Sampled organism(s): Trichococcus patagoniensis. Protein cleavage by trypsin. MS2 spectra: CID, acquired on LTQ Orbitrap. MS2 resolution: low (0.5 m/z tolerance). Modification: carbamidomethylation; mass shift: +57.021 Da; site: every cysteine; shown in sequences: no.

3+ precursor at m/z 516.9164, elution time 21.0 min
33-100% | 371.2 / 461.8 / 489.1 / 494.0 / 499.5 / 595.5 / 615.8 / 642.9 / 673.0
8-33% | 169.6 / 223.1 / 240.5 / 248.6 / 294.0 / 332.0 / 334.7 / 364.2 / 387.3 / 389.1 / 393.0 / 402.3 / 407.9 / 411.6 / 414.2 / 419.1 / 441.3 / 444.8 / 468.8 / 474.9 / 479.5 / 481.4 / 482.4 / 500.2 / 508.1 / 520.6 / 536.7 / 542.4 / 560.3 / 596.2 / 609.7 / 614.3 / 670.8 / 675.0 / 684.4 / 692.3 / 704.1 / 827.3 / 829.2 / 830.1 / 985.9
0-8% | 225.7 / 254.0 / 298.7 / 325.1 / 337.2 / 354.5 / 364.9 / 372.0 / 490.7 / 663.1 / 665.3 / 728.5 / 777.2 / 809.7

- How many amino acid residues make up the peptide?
  14 residues long.

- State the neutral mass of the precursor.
  Applying (m/z − 1.00728) × 3 yields 1547.727 Da.

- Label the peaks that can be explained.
  494.0  y4
411.6  y7^2 +VLD
614.3  b5
728.5  b7 +GG
364.9  b7^2
827.3  b8 +V
596.2  b5-18
461.8  b9-18^2
414.2  b3 or b8^2

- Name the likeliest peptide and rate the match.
  QEREAGGVLDMDTK
Probability: 95%
Other contenders: none

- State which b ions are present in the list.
  b5, b7 and b8.

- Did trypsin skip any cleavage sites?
  1 found, after R3.